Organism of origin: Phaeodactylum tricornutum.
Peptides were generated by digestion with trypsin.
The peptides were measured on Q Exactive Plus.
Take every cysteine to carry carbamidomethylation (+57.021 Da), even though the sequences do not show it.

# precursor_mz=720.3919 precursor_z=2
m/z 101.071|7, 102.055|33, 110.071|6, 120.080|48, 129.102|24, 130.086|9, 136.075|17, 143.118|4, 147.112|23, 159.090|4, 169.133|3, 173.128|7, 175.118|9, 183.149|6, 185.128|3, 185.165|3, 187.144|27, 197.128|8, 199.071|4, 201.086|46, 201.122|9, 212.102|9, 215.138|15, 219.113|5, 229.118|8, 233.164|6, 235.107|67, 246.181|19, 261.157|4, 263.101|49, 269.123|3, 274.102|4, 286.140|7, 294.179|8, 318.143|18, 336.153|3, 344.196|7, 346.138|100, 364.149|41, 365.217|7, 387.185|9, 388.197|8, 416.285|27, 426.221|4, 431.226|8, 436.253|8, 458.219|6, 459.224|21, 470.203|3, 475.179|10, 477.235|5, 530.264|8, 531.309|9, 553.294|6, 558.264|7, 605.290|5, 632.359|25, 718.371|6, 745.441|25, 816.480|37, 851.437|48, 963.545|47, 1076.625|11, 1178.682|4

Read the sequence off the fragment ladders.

Precursor (2+) at m/z 720.3919: neutral mass 1438.769 Da.

Beginning at water plus a proton (19.018), read the y ions from the C-terminus:
y1 147.112: +128.094 = K
y2 246.181: +99.069 = V
y4 416.285: +170.104 = a gap consistent with A + V, or G + L/I
y5 531.309: +115.024 = perhaps D
y6 632.359: +101.050 = T
y7 745.441: +113.082 = L/I
y8 816.480: +71.039 = A
y9 963.545: +147.065 = F
y10 1076.625: +113.080 = L/I
Last y ion to whole peptide (MH+): 363.15 = an open gap

b series, N-terminal end first, starting from the mass of a proton (1.007):
b2 263.101: +262.094 = a gap consistent with D + F, or M + M
b3 364.149: +101.048 = T
b4 477.235: +113.086 = L/I

The steps fix (262.094 Da)TLFALT(115.024 Da)(170.104 Da)VK, where a mass stands for residues that they leave open. I and L are not distinguished.

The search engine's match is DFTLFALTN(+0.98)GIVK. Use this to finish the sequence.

- DF: calculated 262.095, observed 262.094
- N(+0.98): calculated 115.027, observed 115.024
- GI: calculated 170.106, observed 170.104
The whole peptide comes to 1438.771 Da, against 1438.769 measured.

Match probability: 0.99
Labelled peaks: 120.08 = immonium F; 129.10 = y1-H2O; 130.09 = y1-NH3; 147.11 = y1; 185.13 = internal AL; 187.14 = internal TL-CO; 197.13 = internal TL-H2O; 215.14 = internal TL; 219.11 = internal FA; 233.16 = internal LF-CO; 235.11 = a2; 246.18 = y2; 261.16 = internal LF; 263.10 = b2; 274.10 = internal TN(+0.98)G; 286.14 = internal N(+0.98)GI; 336.15 = a3; 346.14 = b3-H2O; 364.15 = b3; 387.19 = internal LTN(+0.98)G; 416.29 = y4; 459.22 = b4-H2O; 477.24 = b4; 531.31 = y5; 632.36 = y6; 745.44 = y7; 816.48 = y8; 963.55 = y9; 1076.63 = y10